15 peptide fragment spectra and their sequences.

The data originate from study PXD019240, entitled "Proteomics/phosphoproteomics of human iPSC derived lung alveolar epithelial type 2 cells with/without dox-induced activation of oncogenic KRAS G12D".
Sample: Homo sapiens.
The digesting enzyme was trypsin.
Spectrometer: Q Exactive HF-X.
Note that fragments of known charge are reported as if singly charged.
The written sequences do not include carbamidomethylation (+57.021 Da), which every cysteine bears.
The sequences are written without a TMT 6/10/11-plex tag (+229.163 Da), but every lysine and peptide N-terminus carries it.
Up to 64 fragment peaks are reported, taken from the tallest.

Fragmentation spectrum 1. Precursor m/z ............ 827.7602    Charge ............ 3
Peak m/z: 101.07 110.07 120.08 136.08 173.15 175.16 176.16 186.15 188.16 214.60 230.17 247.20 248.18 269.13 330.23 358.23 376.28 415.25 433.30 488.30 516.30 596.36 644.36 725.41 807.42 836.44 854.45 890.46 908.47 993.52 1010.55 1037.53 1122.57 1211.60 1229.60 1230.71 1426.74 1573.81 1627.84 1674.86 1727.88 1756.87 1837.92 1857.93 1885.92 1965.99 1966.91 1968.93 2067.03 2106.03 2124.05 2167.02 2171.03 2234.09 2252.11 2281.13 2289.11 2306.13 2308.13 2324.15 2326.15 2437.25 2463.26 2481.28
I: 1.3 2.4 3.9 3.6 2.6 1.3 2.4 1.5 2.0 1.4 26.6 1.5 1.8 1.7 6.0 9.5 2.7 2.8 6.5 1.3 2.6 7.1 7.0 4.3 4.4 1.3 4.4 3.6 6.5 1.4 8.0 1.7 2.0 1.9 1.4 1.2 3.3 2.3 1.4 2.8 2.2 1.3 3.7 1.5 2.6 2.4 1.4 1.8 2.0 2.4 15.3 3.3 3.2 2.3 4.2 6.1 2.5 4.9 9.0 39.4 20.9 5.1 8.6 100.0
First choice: QGTQYTFSSIEREEYGK, probability 0.99
Modifications: only the fixed ones | Chemical formula: C104[13C]8H171N25[15N]2O36 | Species: Homo sapiens
Peaks accounted for:
101.07 imm(Q)
120.08 imm(F)
136.08 imm(Y)
230.17 tag ion
330.23 a(1)+
358.23 b(1)+
376.28 y(1)+
415.25 b(2)+
433.30 y(2)+
488.30 a(3)+
516.30 b(3)+
596.36 y(3)+
644.36 b(4)+
725.41 y(4)+
807.42 b(5)+
836.44 y(5)-H2O+
854.45 y(5)+
890.46 b(6)-H2O+
908.47 b(6)+
993.52 y(6)-NH3+
1010.55 y(6)+
1037.53 b(7)-H2O+
1122.57 y(7)-NH3+
1211.60 b(9)-H2O+
1229.60 b(9)+
1426.74 y(10)+
1573.81 y(11)+
1627.84 b(12)+
1674.86 y(12)+
1756.87 b(13)+
1837.92 y(13)+
1857.93 a(14)+
1885.92 b(14)+
1965.99 y(14)+
2067.03 y(15)+
2124.05 y(16)+
2481.28 parent+

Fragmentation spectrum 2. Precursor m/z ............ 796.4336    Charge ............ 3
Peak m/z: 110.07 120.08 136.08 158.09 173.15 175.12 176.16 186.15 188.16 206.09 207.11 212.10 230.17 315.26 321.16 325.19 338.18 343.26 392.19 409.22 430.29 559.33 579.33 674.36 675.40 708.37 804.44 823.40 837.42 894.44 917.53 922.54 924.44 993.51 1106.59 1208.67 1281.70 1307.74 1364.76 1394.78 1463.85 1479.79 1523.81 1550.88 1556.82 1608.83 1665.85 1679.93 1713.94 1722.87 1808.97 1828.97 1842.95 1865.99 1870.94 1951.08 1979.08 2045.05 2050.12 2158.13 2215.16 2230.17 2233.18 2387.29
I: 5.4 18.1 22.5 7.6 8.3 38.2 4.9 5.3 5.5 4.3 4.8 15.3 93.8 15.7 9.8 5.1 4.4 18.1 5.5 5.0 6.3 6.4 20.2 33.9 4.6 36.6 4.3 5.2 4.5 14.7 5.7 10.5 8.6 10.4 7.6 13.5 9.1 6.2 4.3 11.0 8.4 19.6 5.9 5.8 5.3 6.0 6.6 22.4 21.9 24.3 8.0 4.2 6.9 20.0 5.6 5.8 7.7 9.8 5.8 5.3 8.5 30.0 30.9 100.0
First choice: LSEDYGVLKTDEGIAYR, probability 0.99
Modifications: only the fixed ones | Chemical formula: C101[13C]8H173N23[15N]2O34 | Species: Homo sapiens
Peaks accounted for:
136.08 imm(Y)
158.09 y(1)-NH3+
175.12 y(1)+
230.17 tag ion
315.26 a(1)+
321.16 y(2)-NH3+
338.18 y(2)+
343.26 b(1)+
392.19 y(3)-NH3+
409.22 y(3)+
430.29 b(2)+
559.33 b(3)+
579.33 y(5)+
674.36 b(4)+
708.37 y(6)+
823.40 y(7)+
837.42 b(5)+
894.44 b(6)+
924.44 y(8)+
993.51 b(7)+
1106.59 b(8)+
1281.70 y(9)+
1394.78 y(10)+
1463.85 b(9)+
1550.88 y(12)+
1679.93 b(11)+
1713.94 y(13)+
1808.97 b(12)+
1828.97 y(14)+
1865.99 b(13)+
1951.08 a(14)+
1979.08 b(14)+
2045.05 y(16)+
2050.12 b(15)+
2387.29 parent+

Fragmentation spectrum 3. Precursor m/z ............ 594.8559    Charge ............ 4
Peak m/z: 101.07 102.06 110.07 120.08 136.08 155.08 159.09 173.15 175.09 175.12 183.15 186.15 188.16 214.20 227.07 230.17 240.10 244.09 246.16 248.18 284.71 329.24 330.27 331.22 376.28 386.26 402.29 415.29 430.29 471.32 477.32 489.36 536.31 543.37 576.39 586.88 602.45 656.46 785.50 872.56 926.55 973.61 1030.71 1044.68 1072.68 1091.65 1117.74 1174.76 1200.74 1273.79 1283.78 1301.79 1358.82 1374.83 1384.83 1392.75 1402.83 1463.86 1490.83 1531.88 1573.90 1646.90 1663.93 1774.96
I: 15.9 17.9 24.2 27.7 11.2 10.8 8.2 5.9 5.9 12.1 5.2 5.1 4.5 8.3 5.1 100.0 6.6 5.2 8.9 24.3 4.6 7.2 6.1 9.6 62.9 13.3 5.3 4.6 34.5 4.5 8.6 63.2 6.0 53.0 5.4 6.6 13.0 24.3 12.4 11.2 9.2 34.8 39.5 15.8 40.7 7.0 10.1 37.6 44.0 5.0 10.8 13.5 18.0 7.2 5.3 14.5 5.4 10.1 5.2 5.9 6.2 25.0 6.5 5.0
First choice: VGKETVQTTEDQILK, probability 0.99
Modifications: only the fixed ones | Chemical formula: C96[13C]12H185N22[15N]3O33 | Species: Homo sapiens
Peaks accounted for:
101.07 imm(Q)
102.06 imm(E)
230.17 tag ion
329.24 b(1)+
376.28 y(1)+
386.26 b(2)+
489.36 y(2)+
602.45 y(3)+
872.56 b(4)+
973.61 b(5)+
1044.68 a(6)+
1072.68 b(6)+
1200.74 b(7)+
1273.79 a(8)+
1283.78 b(8)-H2O+
1301.79 b(8)+
1374.83 a(9)+
1384.83 b(9)-H2O+
1402.83 b(9)+
1531.88 b(10)+
1646.90 b(11)+
1774.96 b(12)+

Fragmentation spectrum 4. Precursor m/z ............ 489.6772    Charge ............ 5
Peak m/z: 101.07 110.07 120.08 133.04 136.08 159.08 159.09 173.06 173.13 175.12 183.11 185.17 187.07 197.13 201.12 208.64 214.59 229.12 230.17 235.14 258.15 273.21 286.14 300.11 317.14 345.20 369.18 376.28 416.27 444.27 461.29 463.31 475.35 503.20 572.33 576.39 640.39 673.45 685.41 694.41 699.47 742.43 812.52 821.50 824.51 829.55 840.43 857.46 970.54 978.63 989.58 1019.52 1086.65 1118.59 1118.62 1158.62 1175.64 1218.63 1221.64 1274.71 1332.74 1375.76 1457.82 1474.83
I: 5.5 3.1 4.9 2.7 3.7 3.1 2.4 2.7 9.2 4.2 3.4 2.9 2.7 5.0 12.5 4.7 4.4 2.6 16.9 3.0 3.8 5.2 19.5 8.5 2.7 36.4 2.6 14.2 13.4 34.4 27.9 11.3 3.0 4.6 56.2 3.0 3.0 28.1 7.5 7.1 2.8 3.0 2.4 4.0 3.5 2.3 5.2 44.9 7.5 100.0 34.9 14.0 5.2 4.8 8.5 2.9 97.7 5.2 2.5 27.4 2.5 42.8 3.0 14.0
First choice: DVQIGDIVTVGECRPLSK, probability 0.99
Modifications: only the fixed ones | Chemical formula: C100[13C]8H184N26[15N]2O33S | Species: Homo sapiens
Peaks accounted for:
101.07 imm(Q)
133.04 imm(C(cam))
159.08 int. GE-CO
173.06 int. GD
173.13 int. VT-CO
183.11 int. VT-H2O
187.07 int. GE
201.12 int. VT
229.12 int. DI
230.17 tag ion
258.15 int. TVG
286.14 int. IGD
317.14 int. CR
345.20 b(1)+
376.28 y(1)+
416.27 a(2)+
444.27 b(2)+
463.31 y(2)+
503.20 int. GECR
572.33 b(3)+
576.39 y(3)+
673.45 y(4)+
685.41 b(4)+
742.43 b(5)+
812.52 y(5)-NH3+
829.55 y(5)+
840.43 b(6)-NH3+
857.46 b(6)+
970.54 b(7)+
989.58 y(6)+
1118.62 y(7)+
1158.62 y(8)-NH3+
1175.64 y(8)+
1274.71 y(9)+
1375.76 y(10)+
1474.83 y(11)+

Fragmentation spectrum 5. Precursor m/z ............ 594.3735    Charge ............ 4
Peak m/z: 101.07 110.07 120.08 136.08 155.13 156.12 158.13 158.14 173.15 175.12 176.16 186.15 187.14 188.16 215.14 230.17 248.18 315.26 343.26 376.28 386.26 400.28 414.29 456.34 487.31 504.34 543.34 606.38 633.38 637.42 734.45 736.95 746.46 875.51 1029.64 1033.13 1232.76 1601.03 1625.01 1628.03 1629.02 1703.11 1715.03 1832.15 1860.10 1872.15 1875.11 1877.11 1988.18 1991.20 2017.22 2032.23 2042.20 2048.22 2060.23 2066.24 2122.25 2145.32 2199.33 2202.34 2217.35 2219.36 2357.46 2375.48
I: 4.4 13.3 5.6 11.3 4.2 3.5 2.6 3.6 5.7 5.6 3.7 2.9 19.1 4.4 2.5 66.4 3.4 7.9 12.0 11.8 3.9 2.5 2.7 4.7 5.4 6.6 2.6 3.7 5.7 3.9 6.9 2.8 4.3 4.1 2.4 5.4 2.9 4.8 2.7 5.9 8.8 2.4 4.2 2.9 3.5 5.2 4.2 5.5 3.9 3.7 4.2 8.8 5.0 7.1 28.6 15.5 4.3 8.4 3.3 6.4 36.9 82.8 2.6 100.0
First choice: IAEEKIKELEQK, probability 0.90
Modifications: only the fixed ones | Chemical formula: C96[13C]16H192N20[15N]4O30 | Species: Homo sapiens
Peaks accounted for:
101.07 imm(Q)
230.17 tag ion
315.26 a(1)+
343.26 b(1)+
376.28 y(1)+
414.29 b(2)+
487.31 y(2)-NH3+
504.34 y(2)+
543.34 b(3)+
633.38 y(3)+
746.46 y(4)+
875.51 y(5)+
1029.64 b(5)+
1232.76 y(6)+
1601.03 a(8)+
1629.02 b(8)+
1703.11 y(8)+
1832.15 y(9)+
2032.23 y(11)+

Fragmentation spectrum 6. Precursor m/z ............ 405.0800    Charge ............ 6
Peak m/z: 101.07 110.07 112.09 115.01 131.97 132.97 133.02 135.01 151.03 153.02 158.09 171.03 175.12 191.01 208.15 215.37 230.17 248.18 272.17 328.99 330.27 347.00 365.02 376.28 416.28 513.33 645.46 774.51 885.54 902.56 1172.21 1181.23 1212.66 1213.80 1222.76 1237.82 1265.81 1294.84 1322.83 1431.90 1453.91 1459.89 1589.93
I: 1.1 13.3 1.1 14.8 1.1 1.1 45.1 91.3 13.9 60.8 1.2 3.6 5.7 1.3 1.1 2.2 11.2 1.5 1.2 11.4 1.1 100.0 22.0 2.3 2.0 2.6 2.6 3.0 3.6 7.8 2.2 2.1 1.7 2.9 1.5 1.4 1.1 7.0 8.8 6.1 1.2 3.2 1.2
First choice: M[Oxidation]RPQTLKGHQEKIR, probability 0.90
Modifications: oxidation on M1 | Chemical formula: C97[13C]12H188N29[15N]3O27S | Species: Homo sapiens
Peaks accounted for:
101.07 imm(Q)
110.07 imm(H)
112.09 imm(R-NH3)
158.09 y(1)-NH3+
175.12 y(1)+
230.17 tag ion
645.46 y(3)+
774.51 y(4)+
885.54 y(5)-NH3+
902.56 y(5)+
1265.81 b(7)-CH4SO+
1322.83 b(8)-CH4SO+
1453.91 y(8)+
1459.89 b(9)-CH4SO+

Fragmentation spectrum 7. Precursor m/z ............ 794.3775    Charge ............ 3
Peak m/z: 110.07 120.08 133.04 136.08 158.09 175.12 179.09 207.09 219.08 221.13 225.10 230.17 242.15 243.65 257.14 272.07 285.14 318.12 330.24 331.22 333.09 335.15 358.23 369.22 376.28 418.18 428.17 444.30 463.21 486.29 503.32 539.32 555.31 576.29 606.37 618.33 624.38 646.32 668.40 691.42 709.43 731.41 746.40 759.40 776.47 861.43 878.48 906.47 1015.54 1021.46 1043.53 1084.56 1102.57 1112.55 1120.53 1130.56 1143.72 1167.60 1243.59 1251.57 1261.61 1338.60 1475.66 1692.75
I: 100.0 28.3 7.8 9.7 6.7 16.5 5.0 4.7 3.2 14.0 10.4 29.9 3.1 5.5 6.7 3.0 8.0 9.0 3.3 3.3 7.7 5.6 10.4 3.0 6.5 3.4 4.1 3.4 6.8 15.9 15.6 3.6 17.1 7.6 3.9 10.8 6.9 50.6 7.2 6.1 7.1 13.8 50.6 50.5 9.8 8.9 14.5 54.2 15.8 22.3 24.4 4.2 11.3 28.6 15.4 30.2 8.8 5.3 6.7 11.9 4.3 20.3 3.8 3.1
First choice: QQCLFHSMVCDGIIQCR, probability 0.99
Modifications: only the fixed ones | Chemical formula: C96[13C]4H162N29[15N]O29S4 | Species: Homo sapiens
Peaks accounted for:
110.07 imm(H)
120.08 imm(F)
133.04 imm(C(cam))
158.09 y(1)-NH3+
175.12 y(1)+
207.09 int. HS-H2O
219.08 int. SM
225.10 int. HS
230.17 tag ion
242.15 int. IQ
257.14 int. FH-CO
285.14 int. FH
318.12 y(2)-NH3+
330.24 a(1)+
333.09 int. CDG
335.15 y(2)+
358.23 b(1)+
463.21 y(3)+
486.29 b(2)+
576.29 y(4)+
618.33 a(3)+
646.32 b(3)+
731.41 a(4)+
746.40 y(6)+
759.40 b(4)+
861.43 y(7)+
878.48 a(5)+
906.47 b(5)+
1015.54 a(6)+
1021.46 y(8)+
1043.53 b(6)+
1102.57 a(7)+
1112.55 b(7)-H2O+
1120.53 y(9)+
1130.56 b(7)+
1243.59 b(8)-H2O+
1251.57 y(10)+
1261.61 b(8)+
1338.60 y(11)+
1475.66 y(12)+
1692.75 b(12)+

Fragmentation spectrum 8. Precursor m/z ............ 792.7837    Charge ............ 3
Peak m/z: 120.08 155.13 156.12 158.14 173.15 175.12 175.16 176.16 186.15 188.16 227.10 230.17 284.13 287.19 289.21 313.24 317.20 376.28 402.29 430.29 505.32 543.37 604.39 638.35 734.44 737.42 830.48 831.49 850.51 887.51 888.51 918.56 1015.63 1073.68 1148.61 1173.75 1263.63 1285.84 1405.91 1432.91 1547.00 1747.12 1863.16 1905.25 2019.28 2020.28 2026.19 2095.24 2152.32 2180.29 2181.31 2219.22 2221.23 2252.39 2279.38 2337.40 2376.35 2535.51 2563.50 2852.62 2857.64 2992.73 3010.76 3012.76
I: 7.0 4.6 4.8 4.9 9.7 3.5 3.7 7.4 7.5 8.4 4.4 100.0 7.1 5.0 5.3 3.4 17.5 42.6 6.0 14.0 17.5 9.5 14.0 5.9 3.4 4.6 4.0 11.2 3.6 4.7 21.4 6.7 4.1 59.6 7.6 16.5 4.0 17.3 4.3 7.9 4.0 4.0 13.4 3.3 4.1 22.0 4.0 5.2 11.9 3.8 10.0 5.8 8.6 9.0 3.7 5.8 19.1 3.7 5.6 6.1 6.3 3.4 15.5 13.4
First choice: GFGFVLFKESESVDK, probability 0.90
Modifications: only the fixed ones | Chemical formula: C103[13C]12H177N20[15N]3O30 | Species: Homo sapiens
Peaks accounted for:
120.08 imm(F)
230.17 tag ion
287.19 b(1)+
376.28 y(1)+
638.35 b(4)+
737.42 b(5)+
850.51 b(6)+
2376.35 parent+

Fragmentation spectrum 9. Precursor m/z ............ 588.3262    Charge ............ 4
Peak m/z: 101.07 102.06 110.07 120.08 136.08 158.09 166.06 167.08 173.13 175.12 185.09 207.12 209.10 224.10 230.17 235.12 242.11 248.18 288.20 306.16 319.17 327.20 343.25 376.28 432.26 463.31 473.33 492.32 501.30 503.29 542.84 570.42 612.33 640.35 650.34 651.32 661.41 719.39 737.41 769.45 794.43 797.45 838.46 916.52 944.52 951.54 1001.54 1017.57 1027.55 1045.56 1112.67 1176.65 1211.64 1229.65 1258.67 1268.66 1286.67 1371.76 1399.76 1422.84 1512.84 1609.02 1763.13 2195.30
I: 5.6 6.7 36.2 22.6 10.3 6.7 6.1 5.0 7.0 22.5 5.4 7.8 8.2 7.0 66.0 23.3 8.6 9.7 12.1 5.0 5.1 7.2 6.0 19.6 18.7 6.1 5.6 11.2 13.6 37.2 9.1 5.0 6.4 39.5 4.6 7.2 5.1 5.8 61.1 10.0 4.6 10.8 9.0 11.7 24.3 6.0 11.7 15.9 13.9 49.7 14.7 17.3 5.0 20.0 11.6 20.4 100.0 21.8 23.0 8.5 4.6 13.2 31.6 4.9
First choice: RDQPAFTPSGILTPHALGSR, probability 0.99
Modifications: only the fixed ones | Chemical formula: C101[13C]4H169N30[15N]O30 | Species: Homo sapiens
Peaks accounted for:
101.07 imm(Q)
110.07 imm(H)
120.08 imm(F)
158.09 y(1)-NH3+
167.08 int. PS-H2O
175.12 y(1)+
185.09 int. PS
207.12 int. PH-CO
209.10 int. HA
224.10 int. PSG-H2O
230.17 tag ion
235.12 int. PH
242.11 int. PSG
306.16 int. PHA
319.17 y(3)+
432.26 y(4)+
501.30 b(2)+
503.29 y(5)+
612.33 b(3)-NH3+
640.35 y(6)+
719.39 y(7)-H2O+
737.41 y(7)+
769.45 a(5)+
797.45 b(5)+
838.46 y(8)+
916.52 a(6)+
944.52 b(6)+
951.54 y(9)+
1017.57 a(7)+
1027.55 b(7)-H2O+
1045.56 b(7)+
1211.64 b(9)-H2O+
1229.65 b(9)+
1258.67 a(10)+
1268.66 b(10)-H2O+
1286.67 b(10)+
1371.76 a(11)+
1399.76 b(11)+
1512.84 b(12)+

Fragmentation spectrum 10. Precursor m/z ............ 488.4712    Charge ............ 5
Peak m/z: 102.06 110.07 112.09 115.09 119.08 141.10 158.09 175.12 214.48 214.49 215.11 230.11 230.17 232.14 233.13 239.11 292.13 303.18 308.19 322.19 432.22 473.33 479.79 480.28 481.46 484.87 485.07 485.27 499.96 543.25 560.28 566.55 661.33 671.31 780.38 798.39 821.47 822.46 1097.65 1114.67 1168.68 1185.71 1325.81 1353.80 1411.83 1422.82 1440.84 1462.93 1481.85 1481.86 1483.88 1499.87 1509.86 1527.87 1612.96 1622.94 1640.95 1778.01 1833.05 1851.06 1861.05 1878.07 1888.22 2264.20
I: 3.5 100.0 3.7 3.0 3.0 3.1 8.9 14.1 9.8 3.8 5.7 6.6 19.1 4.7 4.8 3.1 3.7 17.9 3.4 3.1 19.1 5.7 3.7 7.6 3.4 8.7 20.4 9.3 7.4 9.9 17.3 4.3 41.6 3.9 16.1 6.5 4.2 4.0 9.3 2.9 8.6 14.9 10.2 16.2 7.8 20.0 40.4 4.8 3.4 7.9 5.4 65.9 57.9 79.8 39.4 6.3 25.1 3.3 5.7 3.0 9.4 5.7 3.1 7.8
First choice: RQEGGKAPASSLHTQEAGR, probability 0.99
Modifications: only the fixed ones | Chemical formula: C96[13C]8H174N32[15N]2O33 | Species: Homo sapiens
Peaks accounted for:
102.06 imm(E)
110.07 imm(H)
112.09 imm(R-NH3)
158.09 y(1)-NH3+
175.12 y(1)+
215.11 y(2)-NH3+
230.11 int. TQ
230.17 tag ion
232.14 y(2)+
239.11 int. HT
303.18 y(3)+
322.19 b(3)++
432.22 y(4)+
484.87 parent-H2O^5
485.07 parent-NH3^5
485.27 parent-NH3^5 iso1
543.25 y(5)-NH3+
560.28 y(5)+
661.33 y(6)+
780.38 y(7)-H2O+
798.39 y(7)+
1097.65 b(6)-NH3+
1114.67 b(6)+
1168.68 b(7)-NH3+
1185.71 b(7)+
1325.81 a(9)+
1353.80 b(9)+
1422.82 b(10)-H2O+
1440.84 b(10)+
1499.87 a(11)+
1509.86 b(11)-H2O+
1527.87 b(11)+
1612.96 a(12)+
1622.94 b(12)-H2O+
1640.95 b(12)+
1778.01 b(13)+
1861.05 b(14)-H2O+

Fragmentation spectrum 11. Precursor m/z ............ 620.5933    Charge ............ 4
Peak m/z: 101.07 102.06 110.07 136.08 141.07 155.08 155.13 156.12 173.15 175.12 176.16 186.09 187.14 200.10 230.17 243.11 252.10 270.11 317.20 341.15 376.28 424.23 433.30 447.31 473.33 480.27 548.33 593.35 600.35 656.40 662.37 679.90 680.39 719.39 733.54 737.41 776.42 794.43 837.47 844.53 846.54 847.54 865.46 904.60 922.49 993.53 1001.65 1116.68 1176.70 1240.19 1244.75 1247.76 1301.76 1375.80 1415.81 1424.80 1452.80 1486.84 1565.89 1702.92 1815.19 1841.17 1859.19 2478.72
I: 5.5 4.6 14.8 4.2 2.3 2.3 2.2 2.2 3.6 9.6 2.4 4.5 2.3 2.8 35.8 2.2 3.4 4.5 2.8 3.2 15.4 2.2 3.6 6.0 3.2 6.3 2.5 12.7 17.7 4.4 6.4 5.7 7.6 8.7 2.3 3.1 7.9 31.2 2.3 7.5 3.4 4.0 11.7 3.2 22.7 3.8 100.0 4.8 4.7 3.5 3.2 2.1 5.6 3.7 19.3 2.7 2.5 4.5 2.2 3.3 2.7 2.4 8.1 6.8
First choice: SYLSGGAGAAGGGGADPGNKK, probability 0.99
Modifications: only the fixed ones | Chemical formula: C98[13C]12H178N27[15N]3O34 | Species: Homo sapiens
Peaks accounted for:
136.08 imm(Y)
155.08 int. PG
186.09 int. GGA
200.10 int. AGA
230.17 tag ion
243.11 int. GGAG
270.11 int. DPG
317.20 b(1)+
341.15 int. GADP
376.28 y(1)+
480.27 b(2)+
593.35 b(3)+
662.37 b(4)-H2O+
679.90 y(10)++
680.39 b(4)+
719.39 b(5)-H2O+
733.54 y(2)+
737.41 b(5)+
776.42 b(6)-H2O+
794.43 b(6)+
837.47 a(7)+
865.46 b(7)+
904.60 y(4)+
922.49 b(8)+
993.53 b(9)+
1001.65 y(5)+
1116.68 y(6)+
1240.19 parent++
1244.75 y(8)+
1301.76 y(9)+
1415.81 y(11)+
1486.84 y(12)+

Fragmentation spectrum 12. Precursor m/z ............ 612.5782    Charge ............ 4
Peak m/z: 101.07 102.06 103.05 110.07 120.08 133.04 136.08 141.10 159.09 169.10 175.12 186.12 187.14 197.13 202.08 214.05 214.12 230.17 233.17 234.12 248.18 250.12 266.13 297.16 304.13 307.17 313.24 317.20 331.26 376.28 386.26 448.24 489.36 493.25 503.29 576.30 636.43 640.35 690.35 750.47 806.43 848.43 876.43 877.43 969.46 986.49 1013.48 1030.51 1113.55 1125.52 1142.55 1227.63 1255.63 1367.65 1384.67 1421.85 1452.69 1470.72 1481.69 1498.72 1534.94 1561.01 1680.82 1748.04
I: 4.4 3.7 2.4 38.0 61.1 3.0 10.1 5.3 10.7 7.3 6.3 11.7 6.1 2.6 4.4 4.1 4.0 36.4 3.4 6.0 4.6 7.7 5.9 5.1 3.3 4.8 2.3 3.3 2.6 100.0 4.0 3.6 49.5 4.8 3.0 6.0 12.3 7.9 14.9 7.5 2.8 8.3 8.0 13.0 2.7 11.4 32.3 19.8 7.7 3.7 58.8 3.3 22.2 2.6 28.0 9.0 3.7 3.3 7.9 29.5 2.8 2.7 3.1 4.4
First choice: SMQNWHQLENLSNFIK, probability 0.99
Modifications: only the fixed ones | Chemical formula: C104[13C]8H173N27[15N]2O30S | Species: Homo sapiens
Peaks accounted for:
101.07 imm(Q)
102.06 imm(E)
110.07 imm(H)
120.08 imm(F)
159.09 imm(W)
202.08 int. SN
230.17 tag ion
266.13 int. HQ
317.20 b(1)+
376.28 y(1)+
448.24 b(2)+
489.36 y(2)+
576.30 b(3)+
636.43 y(3)+
690.35 b(4)+
750.47 y(4)+
848.43 a(5)+
876.43 b(5)+
1013.48 b(6)+

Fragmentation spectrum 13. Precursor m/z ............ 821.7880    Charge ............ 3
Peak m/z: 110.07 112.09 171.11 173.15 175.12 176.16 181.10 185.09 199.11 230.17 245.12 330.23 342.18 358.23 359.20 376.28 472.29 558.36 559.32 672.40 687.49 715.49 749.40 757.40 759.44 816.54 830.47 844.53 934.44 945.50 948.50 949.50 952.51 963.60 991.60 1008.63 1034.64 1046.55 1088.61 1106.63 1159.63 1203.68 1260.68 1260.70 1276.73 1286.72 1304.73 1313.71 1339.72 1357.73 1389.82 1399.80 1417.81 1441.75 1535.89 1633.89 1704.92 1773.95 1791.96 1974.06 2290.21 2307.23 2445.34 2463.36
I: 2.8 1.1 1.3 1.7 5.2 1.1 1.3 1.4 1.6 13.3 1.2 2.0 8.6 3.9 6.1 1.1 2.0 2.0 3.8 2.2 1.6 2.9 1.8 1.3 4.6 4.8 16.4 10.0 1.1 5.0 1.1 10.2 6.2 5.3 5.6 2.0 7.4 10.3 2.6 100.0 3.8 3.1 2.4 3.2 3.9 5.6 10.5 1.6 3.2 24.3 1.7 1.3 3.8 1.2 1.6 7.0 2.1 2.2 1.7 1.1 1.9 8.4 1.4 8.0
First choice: QKEFDPTITDASLSLPSR, probability 0.99
Modifications: only the fixed ones | Chemical formula: C103[13C]8H181N25[15N]2O35 | Species: Homo sapiens
Peaks accounted for:
112.09 imm(R-NH3)
171.11 int. PT-CO
175.12 y(1)+
181.10 int. PT-H2O
185.09 int. PS
199.11 int. PT
230.17 tag ion
245.12 y(2)-NH3+
330.23 a(1)+
342.18 y(3)-NH3+
358.23 b(1)+
359.20 y(3)+
472.29 y(4)+
559.32 y(5)+
672.40 y(6)+
687.49 a(2)+
715.49 b(2)+
749.40 int. KEFD
759.44 y(7)+
816.54 a(3)+
830.47 y(8)+
844.53 b(3)+
945.50 y(9)+
963.60 a(4)+
991.60 b(4)+
1046.55 y(10)+
1088.61 b(5)-H2O+
1106.63 b(5)+
1159.63 y(11)+
1203.68 b(6)+
1260.68 y(12)+
1276.73 a(7)+
1286.72 b(7)-H2O+
1304.73 b(7)+
1339.72 y(13)-H2O+
1357.73 y(13)+
1389.82 a(8)+
1399.80 b(8)-H2O+
1417.81 b(8)+
1633.89 b(10)+
1704.92 b(11)+
1773.95 b(12)-H2O+
1791.96 b(12)+
1974.06 b(14)-H2O+
2463.36 parent+

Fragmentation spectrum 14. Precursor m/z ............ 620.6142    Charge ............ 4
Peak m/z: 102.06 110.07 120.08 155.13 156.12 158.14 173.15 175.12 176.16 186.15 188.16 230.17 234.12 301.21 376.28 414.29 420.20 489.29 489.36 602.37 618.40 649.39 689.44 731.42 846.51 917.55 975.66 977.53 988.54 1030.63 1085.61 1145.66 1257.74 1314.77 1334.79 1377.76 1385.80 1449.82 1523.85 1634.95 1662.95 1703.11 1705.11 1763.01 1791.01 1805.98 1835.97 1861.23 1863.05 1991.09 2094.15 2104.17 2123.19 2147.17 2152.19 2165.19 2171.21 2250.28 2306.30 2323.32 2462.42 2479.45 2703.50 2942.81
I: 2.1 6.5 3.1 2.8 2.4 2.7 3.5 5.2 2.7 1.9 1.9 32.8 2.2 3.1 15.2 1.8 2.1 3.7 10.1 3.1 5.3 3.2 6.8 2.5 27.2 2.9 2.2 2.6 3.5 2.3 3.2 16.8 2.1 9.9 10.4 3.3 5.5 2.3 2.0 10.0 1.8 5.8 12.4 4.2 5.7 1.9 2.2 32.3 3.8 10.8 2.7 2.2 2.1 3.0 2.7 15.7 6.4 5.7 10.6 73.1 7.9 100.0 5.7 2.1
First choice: SKGDALDKCQAELK, probability 0.99
Modifications: only the fixed ones | Chemical formula: C96[13C]16H191N23[15N]4O32S | Species: Homo sapiens
Peaks accounted for:
102.06 imm(E)
230.17 tag ion
376.28 y(1)+
489.36 y(2)+
618.40 y(3)+
689.44 y(4)+
846.51 b(4)+
917.55 b(5)+
977.53 y(6)+
1030.63 b(6)+
1145.66 b(7)+
1334.79 y(7)+
1449.82 y(8)+
1634.95 a(9)+
1662.95 b(9)+
1763.01 a(10)+
1791.01 b(10)+
1805.98 y(12)+
1991.09 b(12)+
2104.17 b(13)+
2479.45 parent+

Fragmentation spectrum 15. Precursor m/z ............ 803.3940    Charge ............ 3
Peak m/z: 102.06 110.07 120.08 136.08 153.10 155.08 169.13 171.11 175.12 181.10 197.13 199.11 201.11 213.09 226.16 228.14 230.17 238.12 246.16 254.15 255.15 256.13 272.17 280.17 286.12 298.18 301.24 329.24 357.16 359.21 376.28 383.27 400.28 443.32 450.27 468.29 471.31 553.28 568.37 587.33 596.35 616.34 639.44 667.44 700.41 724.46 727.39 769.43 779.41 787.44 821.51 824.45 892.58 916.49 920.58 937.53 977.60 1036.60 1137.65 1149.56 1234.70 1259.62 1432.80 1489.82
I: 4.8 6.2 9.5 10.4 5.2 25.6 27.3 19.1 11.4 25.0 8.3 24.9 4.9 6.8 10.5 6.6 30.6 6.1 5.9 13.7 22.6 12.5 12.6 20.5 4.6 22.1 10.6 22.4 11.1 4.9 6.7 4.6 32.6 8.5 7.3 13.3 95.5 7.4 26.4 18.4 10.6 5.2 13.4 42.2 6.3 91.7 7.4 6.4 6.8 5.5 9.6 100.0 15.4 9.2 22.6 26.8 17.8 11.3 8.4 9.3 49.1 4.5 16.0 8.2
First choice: ELDLSELDDPDSAYLQEAR, probability 0.90
Modifications: only the fixed ones | Chemical formula: C100[13C]4H163N24[15N]O40 | Species: Homo sapiens
Peaks accounted for:
102.06 imm(E)
136.08 imm(Y)
175.12 y(1)+
230.17 tag ion
246.16 y(2)+
359.21 b(1)+
587.33 b(3)+
616.34 y(5)+
700.41 b(4)+
769.43 b(5)-H2O+
779.41 y(6)+
787.44 b(5)+
916.49 b(6)+
1149.56 y(10)+
1259.62 b(9)+